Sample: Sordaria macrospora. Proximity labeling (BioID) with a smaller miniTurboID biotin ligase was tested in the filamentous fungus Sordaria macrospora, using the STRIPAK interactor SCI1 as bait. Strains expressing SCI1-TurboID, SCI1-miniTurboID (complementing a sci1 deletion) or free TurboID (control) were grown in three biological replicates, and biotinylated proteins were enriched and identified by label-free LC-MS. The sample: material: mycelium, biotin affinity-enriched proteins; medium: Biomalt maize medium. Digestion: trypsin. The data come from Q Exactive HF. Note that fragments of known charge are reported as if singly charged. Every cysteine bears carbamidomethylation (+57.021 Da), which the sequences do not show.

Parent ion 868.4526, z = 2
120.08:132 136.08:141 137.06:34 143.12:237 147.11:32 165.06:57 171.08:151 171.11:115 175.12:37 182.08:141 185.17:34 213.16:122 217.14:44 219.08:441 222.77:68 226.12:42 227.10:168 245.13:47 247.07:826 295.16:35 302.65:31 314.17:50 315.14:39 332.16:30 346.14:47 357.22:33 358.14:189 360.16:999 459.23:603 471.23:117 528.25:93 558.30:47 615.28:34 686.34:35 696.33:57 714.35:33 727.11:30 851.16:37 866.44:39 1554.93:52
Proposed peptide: DMIVVPEMIGSVIGIY [80%]; alternatively anything else [20%]
Observed mass: 1734.891 Da
Fragment matches:
182.08 → y(1)
295.16 → y(2)
247.07 → b(2)
360.16 → b(3)
459.23 → b(4)
558.30 → b(5)
219.08 → a(2)
332.16 → a(3)
143.12 → internal IG-CO
171.11 → internal IG
185.17 → internal IV-CO
213.16 → internal IV
217.14 → internal MI-CO
227.10 → internal PE
245.13 → internal MI
358.14 → internal PEM
471.23 → internal PEMI
528.25 → internal PEMIG
615.28 → internal PEMIGS
136.08 → immonium Y